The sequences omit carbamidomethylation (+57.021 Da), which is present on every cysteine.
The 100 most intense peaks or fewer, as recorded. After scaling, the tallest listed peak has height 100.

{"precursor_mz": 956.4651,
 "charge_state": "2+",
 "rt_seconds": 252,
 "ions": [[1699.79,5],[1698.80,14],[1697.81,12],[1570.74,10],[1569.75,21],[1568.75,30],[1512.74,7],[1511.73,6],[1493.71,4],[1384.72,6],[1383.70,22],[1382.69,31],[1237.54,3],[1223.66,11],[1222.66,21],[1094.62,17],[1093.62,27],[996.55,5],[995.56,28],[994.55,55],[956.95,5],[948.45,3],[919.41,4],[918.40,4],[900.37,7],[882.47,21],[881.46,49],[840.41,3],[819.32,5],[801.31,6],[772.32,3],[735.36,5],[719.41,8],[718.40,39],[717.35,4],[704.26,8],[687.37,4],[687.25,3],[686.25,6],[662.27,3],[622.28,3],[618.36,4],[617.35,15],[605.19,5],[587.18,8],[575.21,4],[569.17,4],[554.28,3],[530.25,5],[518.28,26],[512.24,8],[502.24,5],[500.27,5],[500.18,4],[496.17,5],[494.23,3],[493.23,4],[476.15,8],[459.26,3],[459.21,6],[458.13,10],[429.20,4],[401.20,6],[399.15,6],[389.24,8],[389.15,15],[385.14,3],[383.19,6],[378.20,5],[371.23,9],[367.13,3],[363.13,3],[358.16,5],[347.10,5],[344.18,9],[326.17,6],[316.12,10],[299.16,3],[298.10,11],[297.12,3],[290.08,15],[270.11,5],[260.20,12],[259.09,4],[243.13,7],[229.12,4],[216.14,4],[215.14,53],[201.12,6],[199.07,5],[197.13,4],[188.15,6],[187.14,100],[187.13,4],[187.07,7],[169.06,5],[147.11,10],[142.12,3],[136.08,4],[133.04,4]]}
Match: TLEGECEVLYTVEEIK
How sure: confident
Precursor error: -1.4 ppm | Backbone bonds with an ion: 14 of 15 | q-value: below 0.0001 | Neutral mass: 1910.916 Da | Residues the ladder does not order: T1-L2
Identified fragments: 133.04 is imm C(cam), 136.08 is imm Y, 147.11 is y1, 169.06 is EG-H2O internal, 187.07 is EG internal, 187.14 is a2, 188.15 is a2+i, 197.13 is b2-H2O, 201.12 is TV internal, 215.14 is b2, 216.14 is b2+i, 229.12 is EV internal, 243.13 is LE internal, 259.09 is EE internal, 260.20 is y2, 290.08 is EC internal, 298.10 is EGE-H2O internal, 316.12 is EGE internal, 326.17 is b3-H2O, 344.18 is b3, 347.10 is GEC internal, 358.16 is VEE internal, 371.23 is y3-H2O, 378.20 is LYT internal, 383.19 is b4-H2O, 389.15 is CEV internal, 389.24 is y3, 401.20 is b4, 429.20 is LEGE internal, 459.21 is TVEE internal, 476.15 is EGEC internal, 493.23 is YTVE internal, 500.27 is y4-H2O, 512.24 is b5-H2O, 518.28 is y4, 530.25 is b5, 617.35 is y5, 618.36 is y5+i, 718.40 is y6, 719.41 is y6+i, 801.31 is b7-H2O, 819.32 is b7, 881.46 is y7, 882.47 is y7+i, 900.37 is b8-H2O, 918.40 is b8, 919.41 is b8+i, 994.55 is y8, 995.56 is y8+i, 996.55 is y8+2i, 1093.62 is y9, 1094.62 is y9+i, 1222.66 is y10, 1223.66 is y10+i, 1382.69 is y11, 1383.70 is y11+i, 1493.71 is y12-H2O, 1511.73 is y12, 1512.74 is y12+i, 1568.75 is y13, 1569.75 is y13+i, 1697.81 is y14

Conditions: Enzyme used for proteolysis: trypsin. Fragmentation was done with HCD.